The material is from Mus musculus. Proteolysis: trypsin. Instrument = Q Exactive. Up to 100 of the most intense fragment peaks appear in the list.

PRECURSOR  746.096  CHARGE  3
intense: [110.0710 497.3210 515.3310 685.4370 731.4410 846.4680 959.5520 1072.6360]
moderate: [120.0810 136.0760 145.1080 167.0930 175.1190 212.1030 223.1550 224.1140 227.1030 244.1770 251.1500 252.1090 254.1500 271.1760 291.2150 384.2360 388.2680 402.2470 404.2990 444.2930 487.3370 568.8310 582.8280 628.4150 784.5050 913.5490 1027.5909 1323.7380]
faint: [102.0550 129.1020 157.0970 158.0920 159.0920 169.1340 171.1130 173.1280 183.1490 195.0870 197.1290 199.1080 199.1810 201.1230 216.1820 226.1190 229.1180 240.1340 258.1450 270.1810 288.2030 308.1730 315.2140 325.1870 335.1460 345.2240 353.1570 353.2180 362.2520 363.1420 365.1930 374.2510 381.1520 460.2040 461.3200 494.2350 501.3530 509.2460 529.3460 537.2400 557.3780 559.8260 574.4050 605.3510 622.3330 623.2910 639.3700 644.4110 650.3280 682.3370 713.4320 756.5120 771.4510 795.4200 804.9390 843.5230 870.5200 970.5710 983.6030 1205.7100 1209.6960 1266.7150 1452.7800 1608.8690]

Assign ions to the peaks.
| m/z | ion |
|---|---|
| 175.12 | y1 |
| 288.20 | y2 |
| 444.29 | y4 |
| 557.38 | y5 |
| 644.41 | y6 |
| 731.44 | y7 |
| 846.47 | y8 |
| 959.55 | y9 |
| 1072.64 | y10 |
| 1209.70 | y11 |
| 605.35 | y11++ |
| 1266.72 | y12 |
| 1323.74 | y13 |
| 1452.78 | y14 |
| 1608.87 | y16 |
| 804.94 | y16++ |
| 244.18 | b1 |
| 315.21 | b2 |
| 402.25 | b3 |
| 515.33 | b4 |
| 628.42 | b5 |
| 685.44 | b6 |
| 784.51 | b7 |
| 913.55 | b8 |
| 970.57 | b9 |
| 1027.59 | b10 |
| 582.83 | b11++ |
| 639.37 | b12++ |
| 158.09 | y1-NH3 |
| 271.18 | y2-NH3 |
| 713.43 | y7-H2O |
| 384.24 | b3-H2O |
| 497.32 | b4-H2O |
| 216.18 | a1 |
| 374.25 | a3 |
| 487.34 | a4 |
| 756.51 | a7 |
| 129.10 | GV-CO internal |
| 157.10 | GV internal |
| 167.09 | GH-CO internal |
| 171.11 | IG internal |
| 173.13 | SL-CO internal |
| 195.09 | GH internal |
| 201.12 | SL internal |
| 223.16 | HL-CO internal |
| 229.12 | VE internal |
| 240.13 | SLG-H2O internal |
| 251.15 | HL internal |
| 252.11 | GGH internal |
| 258.15 | SLG internal |
| 270.18 | IGV internal |
| 308.17 | GHL internal |
| 365.19 | GGHL internal |
| 381.15 | EGGH internal |
| 102.06 | Imm-E |
| 110.07 | Imm-H |
| 145.11 | whole tag |

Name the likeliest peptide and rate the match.
(itraq4)-VASLIGVEGGHLIDSSLGVLR 99%

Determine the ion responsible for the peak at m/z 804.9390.
For m/z 804.9390, the assignment is y16++: the last 16 residues (GVEGGHLIDSSLGVLR), charge 2+.

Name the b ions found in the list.
b1, b2, b3, b4, b5, b6, b7, b8, b9, b10, b11 and b12.

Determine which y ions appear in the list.
y1, y2, y4, y5, y6, y7, y8, y9, y10, y11, y12, y13, y14 and y16.

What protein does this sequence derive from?
Dipeptidase 1 (Dpep1, P31428), residues 134 to 154.